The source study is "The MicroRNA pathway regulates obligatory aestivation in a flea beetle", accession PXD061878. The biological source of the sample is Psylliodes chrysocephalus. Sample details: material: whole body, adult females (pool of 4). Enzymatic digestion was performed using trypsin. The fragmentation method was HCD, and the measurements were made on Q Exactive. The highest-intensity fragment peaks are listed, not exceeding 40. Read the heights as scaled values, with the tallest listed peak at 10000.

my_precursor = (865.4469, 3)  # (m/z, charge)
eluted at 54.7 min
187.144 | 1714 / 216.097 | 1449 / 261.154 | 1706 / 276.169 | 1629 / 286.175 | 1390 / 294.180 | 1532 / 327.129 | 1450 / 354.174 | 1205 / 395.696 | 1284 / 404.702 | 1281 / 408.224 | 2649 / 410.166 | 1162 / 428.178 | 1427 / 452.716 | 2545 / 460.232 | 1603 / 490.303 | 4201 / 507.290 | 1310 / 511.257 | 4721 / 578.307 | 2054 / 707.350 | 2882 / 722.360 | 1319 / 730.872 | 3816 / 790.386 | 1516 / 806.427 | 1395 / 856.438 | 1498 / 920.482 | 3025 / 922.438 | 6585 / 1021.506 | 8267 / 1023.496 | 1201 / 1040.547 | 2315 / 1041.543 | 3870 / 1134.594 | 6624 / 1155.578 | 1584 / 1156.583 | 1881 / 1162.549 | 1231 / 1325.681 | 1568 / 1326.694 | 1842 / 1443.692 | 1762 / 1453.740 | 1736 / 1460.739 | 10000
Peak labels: 216.097 internal-TN, 261.154 y(2), 327.129 internal-PDN, 354.174 b(7)++, 395.696 b(8)-H2O++, 404.702 b(8)++, 408.224 y(3), 428.178 internal-PDNT, 452.716 b(9)-H2O++, 507.290 y(4), 511.257 b(10)++, 578.307 b(6), 707.350 b(7), 722.360 b(14)-NH3++, 730.872 b(14)++, 790.386 b(8)-H2O, 806.427 y(7), 920.482 y(8), 922.438 b(9), 1021.506 b(10), 1134.594 b(11), 1443.692 b(14)-NH3, 1460.739 b(14)
Candidate: HVGGNIETNVIPDNTINGEIVFNK (0.99)
PTMs: none
Molecular formula: C113H180N32O38
Calculated monoisotopic mass: 2593.3136 Da
Precursor error: +2.0 ppm
Share of listed intensity explained: 69%
Bond coverage: 12 of 23
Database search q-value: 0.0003
Organism: Psylliodes chrysocephalus